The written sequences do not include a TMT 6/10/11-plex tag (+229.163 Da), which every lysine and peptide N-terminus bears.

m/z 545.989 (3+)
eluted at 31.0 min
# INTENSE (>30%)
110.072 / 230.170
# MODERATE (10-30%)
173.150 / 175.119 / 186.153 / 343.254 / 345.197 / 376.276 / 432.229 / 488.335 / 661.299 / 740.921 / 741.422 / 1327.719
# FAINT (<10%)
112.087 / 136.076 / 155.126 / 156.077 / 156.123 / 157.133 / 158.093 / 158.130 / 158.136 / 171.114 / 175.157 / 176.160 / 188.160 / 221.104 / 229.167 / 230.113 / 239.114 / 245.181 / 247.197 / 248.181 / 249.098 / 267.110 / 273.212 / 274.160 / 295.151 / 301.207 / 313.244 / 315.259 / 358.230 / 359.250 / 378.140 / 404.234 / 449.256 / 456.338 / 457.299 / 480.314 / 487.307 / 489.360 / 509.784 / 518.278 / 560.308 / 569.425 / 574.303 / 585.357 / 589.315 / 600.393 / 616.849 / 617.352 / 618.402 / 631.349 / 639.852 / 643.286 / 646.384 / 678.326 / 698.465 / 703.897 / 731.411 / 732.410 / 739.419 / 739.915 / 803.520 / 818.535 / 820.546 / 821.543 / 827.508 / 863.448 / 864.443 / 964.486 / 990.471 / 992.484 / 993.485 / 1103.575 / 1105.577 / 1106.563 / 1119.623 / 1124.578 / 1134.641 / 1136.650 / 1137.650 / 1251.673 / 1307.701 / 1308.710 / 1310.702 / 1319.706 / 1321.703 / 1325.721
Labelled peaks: 376.276 = y1 +K | 489.360 = y2 +L | 245.181 = y2²⁺ | 618.402 = y3 +E | 488.335 = y4²⁺ +K | 646.384 = y7²⁺ +SND | 345.197 = b1 +D | 432.229 = b2 +S | 661.299 = b4 +ND | 509.784 = b5²⁺ +K | 574.303 = b6²⁺ +E | 359.250 = y1-NH3 | 600.393 = y3-H2O | 643.286 = b4-H2O | 404.234 = a2 | 518.278 = a3 | 230.170 = intact tag
Proposed sequence: DSNDKELK
Est. probability: 0.99
Mods: only the fixed ones
Formula: C62[13C]12H125N14[15N]3O23
Intensity explained: 38%
Bonds covered: 6 of 7
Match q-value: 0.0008
Protein: Endoplasmin homolog (KIW84_060072, A0A9D4VYL1)
Protein positions: 633-640
Species: Pisum sativum
Order taken from the database: N3-D4

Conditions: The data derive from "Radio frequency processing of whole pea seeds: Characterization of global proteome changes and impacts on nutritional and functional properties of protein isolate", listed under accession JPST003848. Species of origin: Lathyrus oleraceus subsp. oleraceus. Yellow pea seeds were treated with radio frequency processing and the protein isolate was analysed by TMT-labelled global proteomics. Runs are fractions of two TMT plexes; the mixed conditions are labelled within each run. Conditions of this sample: material: seed protein isolate. Protein cleavage by trypsin. Acquisition details: instrument Q Exactive, fragmentation HCD.